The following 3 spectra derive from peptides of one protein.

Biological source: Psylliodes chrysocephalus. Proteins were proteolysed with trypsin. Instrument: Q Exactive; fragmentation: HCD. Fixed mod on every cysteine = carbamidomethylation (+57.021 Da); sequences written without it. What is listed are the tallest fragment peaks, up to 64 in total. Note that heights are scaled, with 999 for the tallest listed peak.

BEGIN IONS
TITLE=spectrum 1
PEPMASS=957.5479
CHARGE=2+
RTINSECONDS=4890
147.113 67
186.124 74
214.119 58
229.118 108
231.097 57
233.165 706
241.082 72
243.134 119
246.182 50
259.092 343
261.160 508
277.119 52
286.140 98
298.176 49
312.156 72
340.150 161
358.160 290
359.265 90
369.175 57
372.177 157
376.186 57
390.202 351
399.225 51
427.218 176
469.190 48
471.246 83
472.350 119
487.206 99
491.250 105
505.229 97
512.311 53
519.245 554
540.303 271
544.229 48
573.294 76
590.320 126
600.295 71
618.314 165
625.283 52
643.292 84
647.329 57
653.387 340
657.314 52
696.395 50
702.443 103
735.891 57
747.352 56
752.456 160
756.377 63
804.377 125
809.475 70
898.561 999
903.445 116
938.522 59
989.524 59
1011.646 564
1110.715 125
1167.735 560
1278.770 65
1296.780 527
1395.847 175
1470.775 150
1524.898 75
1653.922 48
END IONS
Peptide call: FIEEVEGVIPVTEILVK
P(correct): 0.99
Peak annotations: 898.561 (y8), 233.165 (a2), 1011.646 (y9), 1167.735 (y11), 519.245 (b4), 1296.780 (y12), 261.160 (b2), 390.202 (b3), 259.092 (int EE), 653.387 (int PVTEIL), 358.160 (int EEV), 540.303 (int PVTEI), 427.218 (int PVTE), 1395.847 (y13), 618.314 (b5), 340.150 (int EEV-H2O), 372.177 (int IEE), 590.320 (a5), 1110.715 (y10), 804.377 (b7), 472.350 (y4), 243.134 (int IE), 903.445 (b8), 229.118 (int EV), 491.250 (a4), 702.443 (y6), 487.206 (int EEVE), 286.140 (int VEG), 359.265 (y3), 471.246 (int IEEV), 1524.898 (y14), 241.082 (int EE-H2O), 147.113 (y1), 1278.770 (y12-H2O), 231.097 (int TE), 747.352 (b6), 399.225 (int EGVI), 246.182 (y2), 298.176 (int PVT), 1653.922 (y15)

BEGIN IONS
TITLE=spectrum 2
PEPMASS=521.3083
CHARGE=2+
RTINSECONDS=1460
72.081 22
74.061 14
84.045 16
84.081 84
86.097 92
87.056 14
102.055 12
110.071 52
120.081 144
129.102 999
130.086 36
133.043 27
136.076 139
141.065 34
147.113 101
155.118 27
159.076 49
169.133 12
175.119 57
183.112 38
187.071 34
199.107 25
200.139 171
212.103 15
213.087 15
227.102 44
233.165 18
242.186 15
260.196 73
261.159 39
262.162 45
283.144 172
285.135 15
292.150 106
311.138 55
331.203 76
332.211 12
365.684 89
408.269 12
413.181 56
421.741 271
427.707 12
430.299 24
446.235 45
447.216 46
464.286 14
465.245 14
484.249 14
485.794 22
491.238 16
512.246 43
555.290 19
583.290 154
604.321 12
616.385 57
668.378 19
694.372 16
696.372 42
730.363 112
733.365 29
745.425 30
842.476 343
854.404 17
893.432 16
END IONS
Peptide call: AKPEWVALK
P(correct): 0.99
Peak annotations: 129.102 (y1-H2O), 842.476 (y7), 421.741 (y7++), 200.139 (b2), 583.290 (int PEWVA), 147.113 (y1), 86.097 (immonium L/I), 84.081 (immonium K-NH3), 260.196 (y2), 616.385 (y5), 413.181 (int PEW), 512.246 (int PEWV), 696.372 (int PEWVAL), 183.112 (b2-NH3), 130.086 (y1-NH3), 745.425 (y6), 430.299 (y4), 72.081 (immonium V), 84.045 (immonium E-H2O), 242.186 (y2-H2O), 102.055 (immonium E)

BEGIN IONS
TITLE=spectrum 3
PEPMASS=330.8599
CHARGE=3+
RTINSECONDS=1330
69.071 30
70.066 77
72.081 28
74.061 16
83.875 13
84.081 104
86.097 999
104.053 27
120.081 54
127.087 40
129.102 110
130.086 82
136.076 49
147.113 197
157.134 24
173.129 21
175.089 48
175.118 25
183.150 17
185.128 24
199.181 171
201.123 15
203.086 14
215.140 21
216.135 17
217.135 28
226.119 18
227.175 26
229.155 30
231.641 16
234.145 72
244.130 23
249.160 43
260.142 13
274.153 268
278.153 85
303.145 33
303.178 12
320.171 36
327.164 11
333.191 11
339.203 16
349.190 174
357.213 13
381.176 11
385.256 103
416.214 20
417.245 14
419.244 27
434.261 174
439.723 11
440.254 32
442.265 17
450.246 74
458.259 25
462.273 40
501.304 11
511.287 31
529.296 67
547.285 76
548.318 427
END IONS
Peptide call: DKITAIAMK
P(correct): 0.99
Peak annotations: 86.097 (immonium L/I), 147.113 (y1), 349.190 (y3), 129.102 (y1-H2O), 84.081 (immonium K-NH3), 278.153 (y2), 130.086 (y1-NH3), 529.296 (b5), 175.089 (int AM-CO), 462.273 (y4), 440.254 (b4-H2O), 511.287 (b5-H2O), 104.053 (immonium M), 458.259 (b4), 185.128 (int AI), 157.134 (int AI-CO), 244.130 (b2), 215.140 (int IT), 226.119 (b2-H2O), 216.135 (a2), 74.061 (y1++), 231.641 (y4++), 339.203 (b3-H2O), 203.086 (int AM), 260.142 (y2-H2O), 357.213 (b3), 501.304 (a5)

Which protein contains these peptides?
Uncharacterized protein (PSYICH_LOCUS13462, A0A9P0GL72).

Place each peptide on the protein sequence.
DKITAIAMK (54-62), AKPEWVALK (91-99), FIEEVEGVIPVTEILVK (140-156).

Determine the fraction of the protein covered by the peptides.
The sequence coverage is 35 of 224 residues, equal to 16%.